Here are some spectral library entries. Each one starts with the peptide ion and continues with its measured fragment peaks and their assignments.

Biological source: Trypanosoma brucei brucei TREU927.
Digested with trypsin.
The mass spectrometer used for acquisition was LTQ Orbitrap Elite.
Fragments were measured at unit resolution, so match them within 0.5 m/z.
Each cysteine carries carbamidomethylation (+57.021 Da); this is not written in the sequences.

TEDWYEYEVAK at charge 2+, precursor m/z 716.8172
218.20, 320 y2+
231.03, 1819 b2+
274.16, 648
302.15, 342
317.26, 364 y3+
328.09, 628 b3-H2O+
346.12, 2661 b3+
446.31, 1220 y4+
487.24, 359
504.20, 1782 a4+
514.20, 487 b4-H2O+
518.40, 394
532.27, 2186 b4+
563.76, 343
601.86, 372 y9++
603.05, 355
609.35, 3008 y5+
610.38, 331 y5+ 13C
617.55, 329
623.82, 528
648.67, 383
649.52, 500
651.55, 307
664.19, 626
667.40, 330
672.43, 402
677.29, 1251 b5-H2O+
685.96, 525
694.70, 309
695.30, 1401 b5+
698.14, 472
699.07, 1615
700.08, 395
701.91, 623
702.72, 627
705.33, 317
707.65, 1658 precursor-H2O++
708.48, 822
738.39, 4849 y6+
739.45, 837 y6+ 13C
787.60, 628
788.44, 310
806.53, 835
824.30, 1010 b6+
846.60, 694
851.74, 433
883.33, 341
901.51, 9521 y7+
902.49, 1750 y7+ 13C
907.77, 766
908.70, 422
915.53, 345
944.89, 310
959.39, 919 a7+
987.38, 798 b7+
1036.53, 318
1087.55, 3474 y8+
1088.50, 702
1110.69, 520
1111.71, 311
1184.51, 313 y9-H2O+
1202.57, 10000 y9+
1203.56, 3076 y9+ 13C
1215.56, 657 b9+
How sure: almost certain, 99%